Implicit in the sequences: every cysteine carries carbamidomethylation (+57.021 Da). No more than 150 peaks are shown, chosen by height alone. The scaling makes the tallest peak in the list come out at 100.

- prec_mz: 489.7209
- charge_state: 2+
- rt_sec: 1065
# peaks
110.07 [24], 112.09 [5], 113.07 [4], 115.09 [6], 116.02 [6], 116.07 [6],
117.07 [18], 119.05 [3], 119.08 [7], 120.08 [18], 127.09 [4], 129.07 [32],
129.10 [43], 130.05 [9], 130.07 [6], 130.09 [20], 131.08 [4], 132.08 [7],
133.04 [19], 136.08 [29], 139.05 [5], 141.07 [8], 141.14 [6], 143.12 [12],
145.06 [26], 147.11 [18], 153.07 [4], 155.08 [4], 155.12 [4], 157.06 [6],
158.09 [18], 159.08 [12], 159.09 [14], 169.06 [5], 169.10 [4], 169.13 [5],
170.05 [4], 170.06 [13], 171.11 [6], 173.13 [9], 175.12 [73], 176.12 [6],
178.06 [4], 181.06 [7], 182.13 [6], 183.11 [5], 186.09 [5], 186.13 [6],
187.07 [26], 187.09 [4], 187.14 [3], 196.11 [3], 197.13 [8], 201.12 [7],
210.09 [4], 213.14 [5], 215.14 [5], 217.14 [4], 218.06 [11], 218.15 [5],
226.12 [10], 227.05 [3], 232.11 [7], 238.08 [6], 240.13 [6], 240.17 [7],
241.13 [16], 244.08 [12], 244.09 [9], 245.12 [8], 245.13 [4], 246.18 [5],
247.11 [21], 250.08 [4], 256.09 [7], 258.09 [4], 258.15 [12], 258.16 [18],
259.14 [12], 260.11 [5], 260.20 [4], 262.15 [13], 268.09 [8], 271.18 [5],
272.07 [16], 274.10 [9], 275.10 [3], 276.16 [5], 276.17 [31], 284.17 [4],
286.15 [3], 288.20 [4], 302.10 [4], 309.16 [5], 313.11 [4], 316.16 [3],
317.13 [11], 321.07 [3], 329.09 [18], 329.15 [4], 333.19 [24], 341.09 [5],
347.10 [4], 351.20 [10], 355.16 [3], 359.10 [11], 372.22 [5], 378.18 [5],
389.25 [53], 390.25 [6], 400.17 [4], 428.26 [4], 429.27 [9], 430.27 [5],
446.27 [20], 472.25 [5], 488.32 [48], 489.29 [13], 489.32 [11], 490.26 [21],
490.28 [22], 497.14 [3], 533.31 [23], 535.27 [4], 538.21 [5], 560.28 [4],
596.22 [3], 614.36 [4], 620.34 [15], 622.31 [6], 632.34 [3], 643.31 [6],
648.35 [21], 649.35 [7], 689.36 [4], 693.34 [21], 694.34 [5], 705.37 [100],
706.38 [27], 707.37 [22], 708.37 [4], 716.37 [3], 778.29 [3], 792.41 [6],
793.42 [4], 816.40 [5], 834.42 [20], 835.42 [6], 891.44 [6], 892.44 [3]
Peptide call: (-17.03)-QCSSSLASR (99%)
Modifications: cyclisation to pyroglutamate on the N-terminus | Bonds covered: 7 of 8 | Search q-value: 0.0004 | Taxon: Mus musculus | Observed mass: 977.427 Da | Order taken from the database: Q1-C2
Peak labels:
| m/z | ion |
|---|---|
| 112.09 | imm(R-NH3) |
| 133.04 | imm(C(cam)) |
| 158.09 | y1-NH3 |
| 175.12 | y1 |
| 176.12 | y1 M+1 |
| 244.08 | a2 |
| 245.12 | y2-NH3 |
| 262.15 | y2 |
| 272.07 | b2 |
| 316.16 | y3-NH3 |
| 333.19 | y3 |
| 341.09 | b3-H2O |
| 359.10 | b3 |
| 428.26 | y4-H2O |
| 446.27 | y4 |
| 533.31 | y5 |
| 620.34 | y6 |
| 689.36 | y7-H2O |
| 707.37 | y7 |
| 708.37 | y7 M+1 |

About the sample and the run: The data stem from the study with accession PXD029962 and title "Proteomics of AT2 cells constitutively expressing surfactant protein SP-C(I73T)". Organism(s): Mus musculus. Recorded for this sample: strain: C57BL/6J; material: isolated lung alveolar type 2 cells; genotype: Sftpc I73T knock-in (I73T/CreERT). Proteins were cut into peptides with trypsin. MS2 spectra: HCD, acquired on Q Exactive HF.